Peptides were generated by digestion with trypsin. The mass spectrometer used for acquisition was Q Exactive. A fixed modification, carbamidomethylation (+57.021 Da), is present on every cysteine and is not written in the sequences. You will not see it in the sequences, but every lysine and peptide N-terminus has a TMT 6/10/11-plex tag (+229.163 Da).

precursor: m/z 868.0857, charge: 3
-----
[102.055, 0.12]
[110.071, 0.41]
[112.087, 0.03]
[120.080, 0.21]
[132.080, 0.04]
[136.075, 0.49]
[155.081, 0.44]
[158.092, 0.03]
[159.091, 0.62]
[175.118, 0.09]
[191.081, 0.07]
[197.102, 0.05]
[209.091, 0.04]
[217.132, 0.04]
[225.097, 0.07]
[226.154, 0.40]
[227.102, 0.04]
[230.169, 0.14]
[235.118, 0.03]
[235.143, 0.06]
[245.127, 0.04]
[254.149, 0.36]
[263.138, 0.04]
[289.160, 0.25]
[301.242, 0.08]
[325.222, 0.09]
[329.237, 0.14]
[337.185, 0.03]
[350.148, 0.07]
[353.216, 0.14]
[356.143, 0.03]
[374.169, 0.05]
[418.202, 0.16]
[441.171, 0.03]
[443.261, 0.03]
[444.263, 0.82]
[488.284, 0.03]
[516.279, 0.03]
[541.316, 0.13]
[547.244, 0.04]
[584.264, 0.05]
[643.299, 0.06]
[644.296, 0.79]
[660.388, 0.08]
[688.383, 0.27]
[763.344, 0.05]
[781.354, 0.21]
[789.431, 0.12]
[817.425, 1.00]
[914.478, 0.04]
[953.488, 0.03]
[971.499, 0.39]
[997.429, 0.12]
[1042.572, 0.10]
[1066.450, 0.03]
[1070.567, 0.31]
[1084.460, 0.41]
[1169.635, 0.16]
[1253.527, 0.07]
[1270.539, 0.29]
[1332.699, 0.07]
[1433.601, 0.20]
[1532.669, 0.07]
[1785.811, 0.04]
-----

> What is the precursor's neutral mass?
Subtract 1.00728 from the m/z and multiply the result by 3: 2601.235 Da.

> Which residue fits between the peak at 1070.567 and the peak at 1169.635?
Gap 99.068: valine (V), residue mass 99.068.

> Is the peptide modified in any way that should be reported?
Nope.

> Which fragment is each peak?
175.118 [y1]; 289.160 [y3]; 418.202 [y4]; 547.244 [y5]; 644.296 [y6]; 781.354 [y7]; 997.429 [y9]; 1084.460 [y10]; 1270.539 [y11]; 1433.601 [y12]; 1532.669 [y13]; 1785.811 [y16]; 329.237 [b1]; 444.263 [b2]; 541.316 [b3]; 688.383 [b4]; 817.425 [b5]; 914.478 [b6]; 971.499 [b7]; 1070.567 [b8]; 1169.635 [b9]; 1332.699 [b10]; 158.092 [y1-NH3]; 763.344 [y7-H2O]; 1066.450 [y10-H2O]; 953.488 [b7-H2O]; 301.242 [a1]; 660.388 [a4]; 789.431 [a5]; 1042.572 [a8]; 155.081 [int(PG)]; 197.102 [int(SH-CO)]; 209.091 [int(EP-H2O)]; 217.132 [int(PF-CO)]; 225.097 [int(SH)]; 227.102 [int(EP)]; 235.118 [int(HP)]; 235.143 [int(VY-CO)]; 245.127 [int(PF)]; 254.149 [int(PGV)]; 263.138 [int(VY)]; 350.148 [int(YW)]; 353.216 [int(PGVV)]; 356.143 [int(PEE)]; 374.169 [int(PFE)]; 441.171 [int(SESH)]; 516.279 [int(PGVVY)]; 102.055 [E immonium]; 110.071 [H immonium]; 112.087 [R-NH3 immonium]; 120.080 [F immonium]; 136.075 [Y immonium]; 159.091 [W immonium]; 230.169 [cleaved tag]

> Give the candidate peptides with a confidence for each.
VDPFEPGVVYWSESHPEEGGR 0.99

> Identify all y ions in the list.
y1, y3, y4, y5, y6, y7, y9, y10, y11, y12, y13 and y16.

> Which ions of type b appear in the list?
b1, b2, b3, b4, b5, b6, b7, b8, b9 and b10.

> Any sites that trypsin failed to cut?
It has none.

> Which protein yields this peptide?
Peptidase S9 prolyl oligopeptidase catalytic domain-containing protein (NEMVEDRAFT_v1g163628, A7RWV1), residues 35 to 55.